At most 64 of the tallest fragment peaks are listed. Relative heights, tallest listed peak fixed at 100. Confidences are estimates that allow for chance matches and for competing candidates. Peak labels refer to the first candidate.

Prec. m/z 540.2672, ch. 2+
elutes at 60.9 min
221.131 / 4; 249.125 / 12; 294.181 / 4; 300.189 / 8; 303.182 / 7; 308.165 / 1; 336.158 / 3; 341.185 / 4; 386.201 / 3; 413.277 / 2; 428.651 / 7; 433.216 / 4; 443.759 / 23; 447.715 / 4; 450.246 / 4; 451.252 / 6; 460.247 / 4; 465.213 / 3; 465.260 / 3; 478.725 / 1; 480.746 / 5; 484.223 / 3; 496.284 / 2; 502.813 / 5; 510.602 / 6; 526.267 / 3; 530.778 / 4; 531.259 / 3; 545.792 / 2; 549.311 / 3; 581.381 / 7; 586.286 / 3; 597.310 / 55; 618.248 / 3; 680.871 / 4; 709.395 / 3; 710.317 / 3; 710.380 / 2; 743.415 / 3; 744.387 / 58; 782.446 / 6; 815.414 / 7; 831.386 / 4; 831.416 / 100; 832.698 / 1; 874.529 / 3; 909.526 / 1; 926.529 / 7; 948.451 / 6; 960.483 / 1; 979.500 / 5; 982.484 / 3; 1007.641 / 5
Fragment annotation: 221.131 -> a2, 249.125 -> b2, 303.182 -> y2, 308.165 -> a3, 336.158 -> b3, 433.216 -> y3-17, 450.246 -> y3, 465.213 -> b4-18, 480.746 -> y7-18^2, 531.259 -> p-18^2, 597.310 -> y4, 744.387 -> y5, 831.416 -> y6, 960.483 -> y7-18
Top candidate: TFSFFFQR, 99%
Molecular formula: C54H70N12O12; Precursor error: -3.5 ppm; Share of listed intensity explained: 60%; From protein: Vesicle transport protein GOT1A (GOLT1A, Q2NKV8); Protein positions: 55-62; Neutral mass: 1078.520 Da

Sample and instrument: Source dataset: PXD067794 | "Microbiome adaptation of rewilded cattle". Organism of origin: Bos taurus. Peptides were generated by digestion with trypsin. Instrument of acquisition: timsTOF Pro.